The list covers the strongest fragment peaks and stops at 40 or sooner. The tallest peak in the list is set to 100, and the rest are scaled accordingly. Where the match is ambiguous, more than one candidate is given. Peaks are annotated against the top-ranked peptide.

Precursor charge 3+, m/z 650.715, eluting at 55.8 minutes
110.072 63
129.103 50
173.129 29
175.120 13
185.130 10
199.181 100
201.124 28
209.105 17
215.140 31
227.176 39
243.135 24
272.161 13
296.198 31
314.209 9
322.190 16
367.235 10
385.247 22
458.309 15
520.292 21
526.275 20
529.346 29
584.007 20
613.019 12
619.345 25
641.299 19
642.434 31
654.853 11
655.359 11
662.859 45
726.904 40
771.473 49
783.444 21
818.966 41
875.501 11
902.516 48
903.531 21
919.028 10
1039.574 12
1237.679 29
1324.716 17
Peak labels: 199.181 [int. LL-CO] | 110.072 [immonium H] | 771.473 [y7] | 902.516 [y8] | 662.859 [y12++] | 818.966 [y15++] | 726.904 [y13++] | 227.176 [int. LL] | 215.140 [int. EI-CO] | 642.434 [y6] | 296.198 [b3-H2O] | 173.129 [a2] | 1237.679 [y11] | 529.346 [y5] | 201.124 [b2] | 619.345 [y11++] | 243.135 [int. EI] | 385.247 [b4] | 520.292 [y9++] | 783.444 [y14++] | 584.007 [y16+++] | 1324.716 [y12] | 458.309 [y4] | 175.120 [y1] | 272.161 [int. SIA] | 1039.574 [y9] | 613.019 [y17+++] | 875.501 [y16++] | 655.359 [b12++ M+1] | 654.853 [b12++] | 919.028 [y17++] | 185.130 [int. IA] | 367.235 [b4-H2O] | 314.209 [b3]
Proposed sequence: LSIALKSPTHMEIAGLLR
Confidence in the match: almost certain, 99%
Modifications: none
Taxon: Homo sapiens
Measured neutral mass: 1949.123 Da
Residues whose order the peaks leave open: P8-T9, G15-L17

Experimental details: Derived from Homo sapiens. Fragmentation = HCD.